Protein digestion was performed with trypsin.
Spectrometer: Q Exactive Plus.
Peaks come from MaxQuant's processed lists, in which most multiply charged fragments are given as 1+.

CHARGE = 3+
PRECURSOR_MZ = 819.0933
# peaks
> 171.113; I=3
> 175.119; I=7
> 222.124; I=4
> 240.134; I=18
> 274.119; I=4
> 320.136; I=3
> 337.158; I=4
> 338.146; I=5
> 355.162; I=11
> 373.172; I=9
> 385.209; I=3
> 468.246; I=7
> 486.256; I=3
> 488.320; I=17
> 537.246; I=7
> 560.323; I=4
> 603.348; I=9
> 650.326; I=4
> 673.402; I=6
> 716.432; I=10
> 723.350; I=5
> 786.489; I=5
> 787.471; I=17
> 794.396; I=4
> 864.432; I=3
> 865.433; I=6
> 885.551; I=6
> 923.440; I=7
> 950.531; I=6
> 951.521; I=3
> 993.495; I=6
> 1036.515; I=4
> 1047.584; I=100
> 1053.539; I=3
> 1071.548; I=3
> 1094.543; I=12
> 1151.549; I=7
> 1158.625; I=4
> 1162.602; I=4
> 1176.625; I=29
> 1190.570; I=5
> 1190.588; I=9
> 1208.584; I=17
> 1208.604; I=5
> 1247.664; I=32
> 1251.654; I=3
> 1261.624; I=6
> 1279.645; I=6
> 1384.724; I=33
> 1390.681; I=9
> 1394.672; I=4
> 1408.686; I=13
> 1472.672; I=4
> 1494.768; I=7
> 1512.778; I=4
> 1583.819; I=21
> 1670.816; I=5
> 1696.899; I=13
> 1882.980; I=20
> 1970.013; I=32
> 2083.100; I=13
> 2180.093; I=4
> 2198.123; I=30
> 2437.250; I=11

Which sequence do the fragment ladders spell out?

Precursor m/z 819.0933, charge 3+, neutral mass 2454.258 Da.

y ladder, starting at 19.018 for water plus a proton, read from the C-terminus:
y1 175.119: +156.101 = R
y(n) 488.320: +313.201 = unidentified residues
y(n) 603.348: +115.028 = D
y(n) 716.432: +113.084 = L/I
y(n) 787.471: +71.039 = A
y(n) 950.531: +163.060 = Y
y(n) 1047.584: +97.053 = P
y(n) 1176.625: +129.041 = E
y(n) 1247.664: +71.039 = A
y(n) 1384.724: +137.060 = H
y(n) 1512.778: +128.054 = Q
y(n) 1583.819: +71.041 = A
y(n) 1696.899: +113.080 = L/I
y(n) 1882.980: +186.081 = W
y(n) 1970.013: +87.033 = S
y(n) 2083.100: +113.087 = L/I
y(n) 2198.123: +115.023 = D
From the final y ion to the full peptide (MH+): 257.14 = perhaps E + K, or R + T (order unknown)

Stepping through the b ions from the N-terminus, beginning from a proton (1.007):
b(n) 373.172: +372.165 = tentatively W + W
b(n) 486.256: +113.084 = L/I
b(n) 1071.548: +585.292 = unidentified residues
b(n) 1208.604: +137.056 = H
b(n) 1279.645: +71.041 = A
b(n) 1408.686: +129.041 = E

The steps fix [257.14]DLSWLAQHAEPYALD[313.201]R, where a mass stands for residues that they leave open. L stands for leucine or isoleucine, which have the same mass.

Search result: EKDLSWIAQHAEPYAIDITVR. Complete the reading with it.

Gap 257.14 -> EK (257.138)
Gap 313.201 -> ITV (313.200)
Total: 2454.254 Da calculated, 2454.258 Da from the precursor.

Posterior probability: 0.99
Labelled peaks: {"y1": 175.119, "b2-H2O": 240.134, "SW internal": 274.119, "HAE-H2O internal": 320.136, "HAE internal": 338.146, "b3-H2O": 355.162, "b3": 373.172, "b4-H2O": 468.246, "b4": 486.256, "y4": 488.320, "y5": 603.348, "y6": 716.432, "y7": 787.471, "y8": 950.531, "y9": 1047.584, "b9-H2O": 1053.539, "b9": 1071.548, "y10-H2O": 1158.625, "y10": 1176.625, "b10-H2O": 1190.588, "b10": 1208.604, "y11": 1247.664, "a11": 1251.654, "b11-H2O": 1261.624, "b11": 1279.645, "y12": 1384.724, "b12-H2O": 1390.681, "b12": 1408.686, "y13-H2O": 1494.768, "y13": 1512.778, "y14": 1583.819, "y15": 1696.899, "y16": 1882.980, "y17": 1970.013, "y18": 2083.100, "y19": 2198.123}